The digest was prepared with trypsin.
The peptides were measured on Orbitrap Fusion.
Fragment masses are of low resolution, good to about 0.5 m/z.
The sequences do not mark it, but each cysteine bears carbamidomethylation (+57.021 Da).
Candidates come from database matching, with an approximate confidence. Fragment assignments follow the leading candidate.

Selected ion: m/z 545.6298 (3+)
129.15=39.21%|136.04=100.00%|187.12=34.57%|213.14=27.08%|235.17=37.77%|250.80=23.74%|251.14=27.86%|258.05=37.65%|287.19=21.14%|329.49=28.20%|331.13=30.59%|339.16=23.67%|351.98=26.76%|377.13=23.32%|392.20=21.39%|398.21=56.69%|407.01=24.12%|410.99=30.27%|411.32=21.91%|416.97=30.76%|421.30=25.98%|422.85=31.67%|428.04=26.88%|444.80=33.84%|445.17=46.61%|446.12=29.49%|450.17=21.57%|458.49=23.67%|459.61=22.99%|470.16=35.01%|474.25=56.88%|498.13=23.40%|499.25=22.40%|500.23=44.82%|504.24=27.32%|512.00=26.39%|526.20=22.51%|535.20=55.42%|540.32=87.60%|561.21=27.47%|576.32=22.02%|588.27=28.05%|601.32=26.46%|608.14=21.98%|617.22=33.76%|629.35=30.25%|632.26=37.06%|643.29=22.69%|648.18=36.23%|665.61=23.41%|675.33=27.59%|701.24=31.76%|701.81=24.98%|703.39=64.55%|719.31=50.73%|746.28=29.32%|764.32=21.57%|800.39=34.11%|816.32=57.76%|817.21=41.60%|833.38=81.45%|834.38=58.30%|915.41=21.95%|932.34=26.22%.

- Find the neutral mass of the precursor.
  The neutral mass is 1633.868 Da, from (m/z − 1.00728) × 3.

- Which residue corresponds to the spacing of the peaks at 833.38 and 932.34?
  Observed 98.96, residue mass 99.07, matched to valine (V).

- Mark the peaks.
  632.26 = y5 | 719.31 = y6 | 833.38 = y7 | 932.34 = y8 | 648.18 = y11++ | 235.17 = b4++ | 540.32 = b5 | 703.39 = b6 | 915.41 = y8-NH3 | 136.04 = Imm-Y

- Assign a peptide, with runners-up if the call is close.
  - KIVQAYVNSDQIEK (confidence 99%)

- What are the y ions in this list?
  y5, y6, y7, y8 and y11.